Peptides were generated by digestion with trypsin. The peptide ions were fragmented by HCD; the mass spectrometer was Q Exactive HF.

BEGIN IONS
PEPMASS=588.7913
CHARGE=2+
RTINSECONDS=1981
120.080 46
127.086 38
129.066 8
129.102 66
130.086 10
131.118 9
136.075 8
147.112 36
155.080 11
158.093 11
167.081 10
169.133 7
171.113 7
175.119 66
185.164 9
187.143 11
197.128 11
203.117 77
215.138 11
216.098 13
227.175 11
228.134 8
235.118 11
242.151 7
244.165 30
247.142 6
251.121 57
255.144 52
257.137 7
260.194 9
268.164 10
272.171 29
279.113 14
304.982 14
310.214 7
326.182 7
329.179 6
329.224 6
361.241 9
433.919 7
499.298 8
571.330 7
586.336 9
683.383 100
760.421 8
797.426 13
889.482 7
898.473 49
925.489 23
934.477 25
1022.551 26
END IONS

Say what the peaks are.
120.080,imm(F)
158.093,y1-NH3
175.119,y1
216.098,int(TN)
228.134,int(VQ)
251.121,a2
255.144,y2-NH3
272.171,y2
279.113,b2
499.298,y4
586.336,y5
683.383,y6
797.426,y7
898.473,y8

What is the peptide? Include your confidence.
1. FMTNPSVQPR (0.99)

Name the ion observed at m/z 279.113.
The peak at m/z 279.113 is b2: the first 2 residues (FM), charge 1+.